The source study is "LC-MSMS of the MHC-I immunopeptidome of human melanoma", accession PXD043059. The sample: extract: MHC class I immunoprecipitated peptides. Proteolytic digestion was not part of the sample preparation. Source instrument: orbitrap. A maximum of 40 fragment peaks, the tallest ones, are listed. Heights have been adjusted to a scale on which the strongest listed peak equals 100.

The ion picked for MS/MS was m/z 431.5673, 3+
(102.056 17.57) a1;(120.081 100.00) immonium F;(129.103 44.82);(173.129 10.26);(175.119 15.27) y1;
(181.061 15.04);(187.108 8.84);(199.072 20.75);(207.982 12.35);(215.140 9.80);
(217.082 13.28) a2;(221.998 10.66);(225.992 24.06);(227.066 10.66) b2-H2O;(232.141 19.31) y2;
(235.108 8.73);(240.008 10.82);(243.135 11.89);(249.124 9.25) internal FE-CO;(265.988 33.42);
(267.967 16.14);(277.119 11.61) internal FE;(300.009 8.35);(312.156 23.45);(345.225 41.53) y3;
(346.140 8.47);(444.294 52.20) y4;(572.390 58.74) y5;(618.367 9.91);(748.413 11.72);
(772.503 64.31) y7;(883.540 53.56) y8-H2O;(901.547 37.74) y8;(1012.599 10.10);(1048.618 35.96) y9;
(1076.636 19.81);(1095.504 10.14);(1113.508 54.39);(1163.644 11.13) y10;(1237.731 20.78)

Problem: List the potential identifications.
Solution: EDFESLKVIGR
Conf.: 99%

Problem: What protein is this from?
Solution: Serine/threonine-protein kinase 38 (STK38, Q15208), residues 87 to 97.

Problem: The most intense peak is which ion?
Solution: mz=120.081; ion=immonium F; description=the immonium ion of phenylalanine